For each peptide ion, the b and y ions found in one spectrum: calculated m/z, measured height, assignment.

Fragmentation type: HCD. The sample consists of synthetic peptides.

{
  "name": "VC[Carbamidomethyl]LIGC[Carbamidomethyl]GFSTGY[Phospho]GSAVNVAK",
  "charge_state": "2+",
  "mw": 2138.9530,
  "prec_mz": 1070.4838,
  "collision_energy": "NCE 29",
  "data": [[1767.777,5,"y17"],[1654.693,51,"y16"],[1597.672,8,"y15"],[1437.641,33,"y14"],[1380.620,16,"y13"],[1233.551,46,"y12"],[1146.519,24,"y11"],[1045.471,29,"y10"],[940.934,4,"y18++"],[907.416,10,"b8"],[884.392,5,"y17++"],[827.850,4,"y16++"],[745.420,20,"y8"],[703.327,5,"b6"],[688.399,3,"y7"],[601.367,9,"y6"],[543.296,3,"b5"],[530.330,5,"y5"],[486.274,15,"b4"],[431.261,29,"y4"],[373.190,100,"b3"],[317.218,8,"y3"],[260.106,60,"b2"],[218.150,20,"y2"],[147.113,5,"y1"]]
}

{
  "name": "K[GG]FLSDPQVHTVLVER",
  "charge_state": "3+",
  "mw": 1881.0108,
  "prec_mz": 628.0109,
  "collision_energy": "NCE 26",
  "data": [[1029.536,4,"b8"],[952.557,5,"y8"],[930.468,4,"b7"],[853.489,15,"y7"],[820.444,19,"y14++"],[746.910,59,"y13++"],[740.401,2,"b12++"],[716.430,12,"y6"],[705.357,30,"b5"],[690.367,30,"y12++"],[683.859,2,"b11++"],[646.852,7,"y11++"],[634.325,3,"b10++"],[615.382,5,"y5"],[590.330,23,"b4"],[589.338,100,"y10++"],[583.801,6,"b9++"],[516.314,4,"y4"],[503.298,14,"b3"],[476.782,2,"y8++"],[465.738,1,"b7++"],[427.248,8,"y7++"],[403.230,2,"y3"],[390.214,13,"b2"],[175.119,3,"y1"]]
}

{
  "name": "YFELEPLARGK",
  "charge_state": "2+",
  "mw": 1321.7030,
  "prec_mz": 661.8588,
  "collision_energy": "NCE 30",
  "data": [[1159.647,4,"y10"],[1012.579,40,"y9"],[883.536,31,"y8"],[770.452,37,"y7"],[682.308,4,"b5"],[641.409,100,"y6"],[580.327,11,"y10++"],[553.266,7,"b4"],[544.357,3,"y5"],[506.793,10,"y9++"],[442.272,2,"y8++"],[440.182,33,"b3"],[431.272,4,"y4"],[360.235,2,"y3"],[321.208,3,"y6++"],[311.139,32,"b2"],[204.134,1,"y2"]]
}

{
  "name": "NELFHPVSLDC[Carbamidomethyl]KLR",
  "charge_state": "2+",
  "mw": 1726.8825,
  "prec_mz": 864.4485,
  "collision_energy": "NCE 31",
  "data": [[1371.720,7,"y11"],[1224.652,19,"y10"],[1152.568,2,"b10"],[1087.593,100,"y9"],[990.540,5,"y8"],[891.472,8,"y7"],[837.425,2,"b7"],[807.427,1,"y13++"],[804.440,2,"y6"],[742.906,7,"y12++"],[738.357,1,"b6"],[691.356,2,"y5"],[686.364,3,"y11++"],[641.304,21,"b5"],[612.830,16,"y10++"],[576.329,13,"y4"],[544.300,6,"y9++"],[504.245,7,"b4"],[357.177,24,"b3"],[244.093,16,"b2"],[175.119,3,"y1"]]
}

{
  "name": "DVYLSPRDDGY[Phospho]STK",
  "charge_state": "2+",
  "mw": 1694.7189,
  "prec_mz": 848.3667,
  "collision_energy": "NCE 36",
  "data": [[1481.631,12,"y12"],[1448.573,3,"b12"],[1361.541,12,"b11"],[1318.568,25,"y11"],[1205.483,59,"y10"],[1118.451,58,"y9"],[1061.490,49,"b9"],[1021.399,11,"y8"],[946.463,23,"b8"],[865.298,10,"y7"],[831.436,8,"b7"],[790.853,22,"y13++"],[750.271,16,"y6"],[741.319,55,"y12++"],[659.787,25,"y11++"],[635.244,35,"y5"],[603.245,27,"y10++"],[578.222,5,"y4"],[559.729,19,"y9++"],[491.250,13,"b4"],[378.166,97,"b3"],[335.193,40,"y3"],[248.160,43,"y2"],[215.103,100,"b2"],[147.113,61,"y1"]]
}

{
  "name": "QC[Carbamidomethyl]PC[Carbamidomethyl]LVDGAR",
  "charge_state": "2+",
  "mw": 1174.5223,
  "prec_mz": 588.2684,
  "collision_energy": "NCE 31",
  "data": [[1047.471,4,"y9"],[887.440,100,"y8"],[790.388,11,"y7"],[630.357,15,"y6"],[524.239,5,"y9++"],[517.273,15,"y5"],[444.224,43,"y8++"],[418.204,11,"y4"],[386.149,1,"b3"],[303.178,25,"y3"],[289.096,20,"b2"],[175.119,6,"y1"]]
}

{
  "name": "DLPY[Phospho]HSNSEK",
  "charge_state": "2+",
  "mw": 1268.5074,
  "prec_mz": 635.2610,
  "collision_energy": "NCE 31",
  "data": [[1041.404,15,"y8"],[944.351,3,"y7"],[701.321,5,"y6"],[577.748,7,"y9++"],[564.262,3,"y5"],[521.206,100,"y8++"],[472.679,1,"y7++"],[363.187,1,"y3"],[229.118,3,"b2"],[147.113,4,"y1"]]
}

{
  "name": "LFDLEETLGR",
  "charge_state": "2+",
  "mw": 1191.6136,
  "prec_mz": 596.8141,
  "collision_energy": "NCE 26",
  "data": [[1079.537,15,"y9"],[932.468,100,"y8"],[817.441,25,"y7"],[704.357,44,"y6"],[618.313,3,"b5"],[575.315,26,"y5"],[540.272,7,"y9++"],[489.271,4,"b4"],[446.272,12,"y4"],[409.224,1,"y7++"],[376.187,41,"b3"],[345.224,5,"y3"],[261.160,29,"b2"],[232.140,9,"y2"],[175.119,2,"y1"]]
}

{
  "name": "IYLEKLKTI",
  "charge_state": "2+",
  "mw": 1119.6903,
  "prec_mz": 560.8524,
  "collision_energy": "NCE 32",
  "data": [[1007.614,41,"y8"],[989.603,8,"b8"],[888.555,7,"b7"],[844.550,88,"y7"],[760.460,17,"b6"],[731.466,48,"y6"],[647.376,24,"b5"],[602.424,32,"y5"],[519.281,8,"b4"],[504.310,49,"y8++"],[495.305,15,"b8++"],[474.329,15,"y4"],[422.779,23,"y7++"],[390.239,11,"b3"],[366.237,3,"y6++"],[361.245,28,"y3"],[277.155,100,"b2"],[233.150,35,"y2"],[132.102,11,"y1"]]
}

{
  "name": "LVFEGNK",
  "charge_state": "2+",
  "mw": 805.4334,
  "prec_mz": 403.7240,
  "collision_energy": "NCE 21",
  "data": [[693.357,11,"y6"],[594.288,100,"y5"],[447.220,5,"y4"],[347.182,1,"y6++"],[318.177,5,"y3"],[297.648,5,"y5++"],[213.160,29,"b2"]]
}